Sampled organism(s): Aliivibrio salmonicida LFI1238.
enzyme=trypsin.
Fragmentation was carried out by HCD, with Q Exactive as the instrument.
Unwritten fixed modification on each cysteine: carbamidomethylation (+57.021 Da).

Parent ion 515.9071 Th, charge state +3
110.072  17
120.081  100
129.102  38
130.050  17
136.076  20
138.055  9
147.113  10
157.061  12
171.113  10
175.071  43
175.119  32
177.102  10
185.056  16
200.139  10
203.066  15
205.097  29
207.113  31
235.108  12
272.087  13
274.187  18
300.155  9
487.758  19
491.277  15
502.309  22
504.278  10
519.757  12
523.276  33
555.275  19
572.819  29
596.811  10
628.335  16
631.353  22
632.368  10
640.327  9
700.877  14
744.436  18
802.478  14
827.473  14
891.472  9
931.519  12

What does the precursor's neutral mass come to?
Subtract 1.00728 from the m/z and multiply the result by 3: 1544.699 Da.

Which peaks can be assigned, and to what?
y1 +R 175.119
y4 +AQK 502.309
y5 +E 631.353
y6 +L 744.436
y7 +M(ox) 891.472
y8++ +M(ox) 519.757
y9++ +A 555.275
b2 +DS 203.066
y7-CH4SO 827.473
y8-CH4SO++ 487.758
y9-CH4SO++ 523.276
b2-H2O 185.056
b3-H2O 272.087
a2 175.071
internal SF-CO 207.113
internal SF 235.108
Imm-F 120.081

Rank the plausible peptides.
DSSFAM(ox)M(ox)LEAQKR
P(correct): 0.99
Apparently also in the isolation window: FGAQGGVEGLKTEVR (3+), giving b2 205.097, y2 274.187, y4 504.278, y5 632.368, y7 802.478, y8 931.519